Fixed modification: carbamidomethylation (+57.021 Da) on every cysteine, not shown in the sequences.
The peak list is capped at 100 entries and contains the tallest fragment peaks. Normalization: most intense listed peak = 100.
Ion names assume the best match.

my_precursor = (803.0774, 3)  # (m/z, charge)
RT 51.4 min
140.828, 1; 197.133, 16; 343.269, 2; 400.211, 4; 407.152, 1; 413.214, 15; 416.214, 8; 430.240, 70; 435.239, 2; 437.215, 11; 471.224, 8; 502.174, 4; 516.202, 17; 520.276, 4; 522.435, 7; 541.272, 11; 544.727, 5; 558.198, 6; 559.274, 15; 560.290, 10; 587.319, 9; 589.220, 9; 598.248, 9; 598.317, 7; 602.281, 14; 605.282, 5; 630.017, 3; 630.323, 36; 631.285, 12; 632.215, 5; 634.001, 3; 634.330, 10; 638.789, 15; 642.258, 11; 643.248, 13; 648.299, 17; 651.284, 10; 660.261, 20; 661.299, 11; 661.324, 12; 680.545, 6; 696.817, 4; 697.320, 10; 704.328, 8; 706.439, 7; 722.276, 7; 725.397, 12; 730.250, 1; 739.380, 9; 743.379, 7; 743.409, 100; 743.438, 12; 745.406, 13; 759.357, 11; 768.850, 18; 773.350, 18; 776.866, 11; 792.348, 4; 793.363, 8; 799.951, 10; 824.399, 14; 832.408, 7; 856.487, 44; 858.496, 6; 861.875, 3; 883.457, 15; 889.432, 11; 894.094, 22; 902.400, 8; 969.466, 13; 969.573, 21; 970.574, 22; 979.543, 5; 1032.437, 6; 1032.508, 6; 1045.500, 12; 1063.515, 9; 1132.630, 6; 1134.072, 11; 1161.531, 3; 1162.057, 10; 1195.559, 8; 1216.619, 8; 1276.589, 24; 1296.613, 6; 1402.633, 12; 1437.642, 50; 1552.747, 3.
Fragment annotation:
- 430.240: y4
- 559.274: y5 +E
- 630.323: y6 +A
- 743.409: y7 +L
- 856.487: y8 +L
- 969.573: y9 +L
- 1132.630: y10 +Y
- 1032.508: b12
- 1161.531: b13 +E
- 413.214: y4-NH3
- 541.272: y5-H2O
- 725.397: y7-H2O
- 589.220: b8-H2O
- 660.261: b9-H2O
- 773.350: b10-H2O
- 902.400: b11-NH3
- 407.152: internal ENY
- 970.574: y9+i
Candidates:
1. SGGSSSGSALQLENYLLLAEPSAR (probable, 90%)
PTMs: none
Bonds covered: 9 of 23
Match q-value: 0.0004
Precursor neutral mass: 2406.210 Da

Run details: The sample was taken from Chlamydomonas reinhardtii. Conditions of this sample: material: purified mitochondria; extract: immunoprecipitation eluate. The digesting enzyme was trypsin. Measured on Q Exactive.